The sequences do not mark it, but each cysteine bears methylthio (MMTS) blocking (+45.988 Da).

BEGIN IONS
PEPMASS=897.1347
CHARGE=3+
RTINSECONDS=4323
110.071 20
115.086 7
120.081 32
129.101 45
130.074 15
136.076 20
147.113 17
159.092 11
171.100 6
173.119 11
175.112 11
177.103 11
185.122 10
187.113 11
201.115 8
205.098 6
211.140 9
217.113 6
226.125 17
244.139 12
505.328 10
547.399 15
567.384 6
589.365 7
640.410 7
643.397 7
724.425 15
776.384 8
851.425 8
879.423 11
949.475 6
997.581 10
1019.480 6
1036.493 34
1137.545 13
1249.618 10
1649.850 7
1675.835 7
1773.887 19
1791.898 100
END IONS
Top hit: KQLLSDLQALNSQLTPYADELNSK
Chance of being right: 60%
Alternatives: something unlisted, 40%
Explained peaks: [(1036.493, "y9"), (120.081, "b2-18(2+)"), (136.076, "immonium Y"), (147.113, "y1"), (1137.545, "y10"), (997.581, "b9"), (776.384, "y7"), (1675.835, "y15-17"), (1019.480, "y9-17")]

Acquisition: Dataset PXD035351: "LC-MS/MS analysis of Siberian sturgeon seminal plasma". Sample organism: Acipenser baerii. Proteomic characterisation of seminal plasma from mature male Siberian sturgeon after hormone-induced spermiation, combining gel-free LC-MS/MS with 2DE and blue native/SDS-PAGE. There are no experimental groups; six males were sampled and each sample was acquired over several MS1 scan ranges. The sample: material: seminal plasma; treatment: LH-RH injection. Proteolysis was carried out with trypsin. Instrument | Orbitrap Exploris 480.